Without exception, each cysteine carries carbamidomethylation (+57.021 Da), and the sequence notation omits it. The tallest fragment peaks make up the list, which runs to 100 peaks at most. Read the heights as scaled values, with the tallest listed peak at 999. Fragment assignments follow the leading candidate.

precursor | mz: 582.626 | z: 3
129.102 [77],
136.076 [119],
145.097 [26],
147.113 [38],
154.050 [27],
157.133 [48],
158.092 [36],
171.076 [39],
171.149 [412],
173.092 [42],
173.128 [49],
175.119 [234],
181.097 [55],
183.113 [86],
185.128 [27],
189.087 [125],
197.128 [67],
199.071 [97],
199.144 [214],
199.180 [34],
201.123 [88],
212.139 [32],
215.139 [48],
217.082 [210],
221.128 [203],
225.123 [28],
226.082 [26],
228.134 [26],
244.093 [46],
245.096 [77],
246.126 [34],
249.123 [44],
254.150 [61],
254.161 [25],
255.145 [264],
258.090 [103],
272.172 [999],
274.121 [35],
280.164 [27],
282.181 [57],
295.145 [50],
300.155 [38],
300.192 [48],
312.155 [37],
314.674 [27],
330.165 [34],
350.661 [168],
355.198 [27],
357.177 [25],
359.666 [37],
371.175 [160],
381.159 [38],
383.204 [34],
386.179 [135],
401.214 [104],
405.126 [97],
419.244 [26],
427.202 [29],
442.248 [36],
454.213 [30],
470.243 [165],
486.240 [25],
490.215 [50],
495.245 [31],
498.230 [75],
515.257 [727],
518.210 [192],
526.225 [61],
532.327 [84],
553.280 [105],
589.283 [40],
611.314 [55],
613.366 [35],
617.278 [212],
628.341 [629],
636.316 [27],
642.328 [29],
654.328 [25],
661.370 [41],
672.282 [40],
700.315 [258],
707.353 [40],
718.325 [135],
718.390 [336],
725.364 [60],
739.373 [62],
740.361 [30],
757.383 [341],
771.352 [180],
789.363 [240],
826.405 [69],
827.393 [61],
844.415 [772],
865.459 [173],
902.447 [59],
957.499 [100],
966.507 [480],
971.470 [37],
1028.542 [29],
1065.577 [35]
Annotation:
y(1): 175.119
y(2): 272.172
y(3): 401.214
y(4): 515.257
y(5): 628.341
y(5)^2: 314.674
y(6): 757.383
y(7): 844.415
y(8): 957.499
y(9): 1028.542
b(2): 245.096
b(3): 405.126
b(4): 518.210
b(5): 617.278
b(6): 718.325
b(7): 789.363
b(8): 902.447
y(1)-17: 158.092
y(2)-18: 254.161
y(2)-17: 255.145
y(3)-18: 383.204
y(4)-17: 498.230
y(5)-17: 611.314
y(6)-18: 739.373
y(6)-17: 740.361
y(7)-18: 826.405
y(7)-17: 827.393
y(8)-18^2: 470.243
b(2)-64: 181.097
b(4)-64: 454.213
b(5)-64: 553.280
b(6)-64: 654.328
b(6)-18: 700.315
b(7)-64: 725.364
b(7)-18: 771.352
b(9)-18: 971.470
a(4): 490.215
a(5): 589.283
internal TA-28: 145.097
internal AL-28: 157.133
internal TA: 173.092
internal VT-28: 173.128
internal VT-18: 183.113
internal AL: 185.128
internal SE-28: 189.087
internal SE-18: 199.071
internal VT: 201.123
internal SE: 217.082
internal NE-18: 226.082
internal LN: 228.134
internal NE: 244.093
internal CL-28: 246.126
internal PC: 258.090
internal CL: 274.121
internal LSE-18: 312.155
internal LSE: 330.165
internal ELN: 357.177
internal PCL: 371.175
internal PCLVTA: 642.328
Proposed peptides:
- M[Oxidation]PCLVTALSELNEPR (high, 99%)
Mods: oxidation on M1 | Calculated mass: 1744.8488 Da | Matched intensity: 69% | Backbone bonds with an ion: 13 of 14 | Protein: Electron transfer flavoprotein small subunit (carD, C7G574) | Position in protein: 170-184 | Protein's organism: Roseburia intestinalis | Order not fixed by the main ion series: M1-P2
Looks chimeric with: VVTFGEIMLR, charge 2, m/z 582.83; its peaks: b(2) 199.144, b(3) 300.192, y(3) 419.244, y(4) 532.327, y(5) 661.370, y(6) 718.390, y(7) 865.459, y(8) 966.507, y(9) 1065.577

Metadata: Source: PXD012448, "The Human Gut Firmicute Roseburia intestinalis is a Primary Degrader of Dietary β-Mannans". The analysed material came from Roseburia intestinalis L1-82. Recorded for this sample: strain: L1-82; genome: PRJNA30005; medium: YCFA with 0.5% glucose; time: mid-exponential phase. Proteolysis was carried out with trypsin. The measurements used Q Exactive as the mass spectrometer and HCD for fragmentation.